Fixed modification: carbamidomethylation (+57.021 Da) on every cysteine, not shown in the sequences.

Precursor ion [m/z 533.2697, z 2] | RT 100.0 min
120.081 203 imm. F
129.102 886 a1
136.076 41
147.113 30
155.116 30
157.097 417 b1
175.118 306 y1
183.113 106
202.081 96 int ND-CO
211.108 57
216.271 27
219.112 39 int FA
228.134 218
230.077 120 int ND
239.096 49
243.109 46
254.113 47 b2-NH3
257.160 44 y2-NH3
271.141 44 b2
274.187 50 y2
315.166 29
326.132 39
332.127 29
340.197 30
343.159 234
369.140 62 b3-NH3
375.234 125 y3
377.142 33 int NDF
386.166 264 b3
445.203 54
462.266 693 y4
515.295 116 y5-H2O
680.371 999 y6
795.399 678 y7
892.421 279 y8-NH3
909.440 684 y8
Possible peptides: {"[Carbamyl]-LNDFASTVR": "probable"}
Modified residues: carbamylation on the N-terminus | Molecular formula: C45H72N14O16 | Error: -0.2 ppm | Matched intensity: 86% | Protein match: Cytochrome c oxidase subunit 5A, mitochondrial (COX5A, P20674) | Position in protein: 99-107 | Residues the ladder does not order: F4-A5

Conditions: Material from Homo sapiens was analysed. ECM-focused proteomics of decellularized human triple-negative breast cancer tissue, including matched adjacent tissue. The peptides result from digestion with trypsin. The instrument was Q Exactive.